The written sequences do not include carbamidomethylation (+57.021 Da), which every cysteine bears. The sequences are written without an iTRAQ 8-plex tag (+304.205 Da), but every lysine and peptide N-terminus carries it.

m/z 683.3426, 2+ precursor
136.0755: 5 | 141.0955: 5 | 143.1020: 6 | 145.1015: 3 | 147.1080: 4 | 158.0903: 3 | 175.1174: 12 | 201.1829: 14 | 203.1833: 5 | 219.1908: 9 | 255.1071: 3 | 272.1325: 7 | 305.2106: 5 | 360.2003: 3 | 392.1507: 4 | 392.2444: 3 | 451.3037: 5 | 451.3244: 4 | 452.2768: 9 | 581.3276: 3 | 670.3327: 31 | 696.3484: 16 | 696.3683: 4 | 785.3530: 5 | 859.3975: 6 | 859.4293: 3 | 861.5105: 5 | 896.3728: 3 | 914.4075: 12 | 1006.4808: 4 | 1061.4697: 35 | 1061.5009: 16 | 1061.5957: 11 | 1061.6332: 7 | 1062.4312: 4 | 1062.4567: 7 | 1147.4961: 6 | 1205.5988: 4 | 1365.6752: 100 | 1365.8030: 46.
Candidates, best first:
- FEDYFANR, 99%
Theoretical neutral mass: 1364.6668 Da
Mass error: +2.8 ppm
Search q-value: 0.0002
Order not fixed by the main ion series: A6-N7
Annotation: 175.1174 -> y1, 360.2003 -> y3, 670.3327 -> y5, 785.3530 -> y6, 914.4075 -> y7, 452.2768 -> b1, 581.3276 -> b2, 696.3484 -> b3, 859.4293 -> b4, 1006.4808 -> b5, 158.0903 -> y1-17, 272.1325 -> y2-17, 896.3728 -> y7-18, 1365.6752 -> p, 136.0755 -> imm. Y, 305.2106 -> intact tag

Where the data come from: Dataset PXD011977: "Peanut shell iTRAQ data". The sample was obtained from Arachis hypogaea. Sample details: run type: fraction series; material: shell; extract: high-pH reversed-phase peptide fraction; itraq channels: mixed treatment conditions. Digestion: trypsin. Instrument for these spectra: TripleTOF 5600.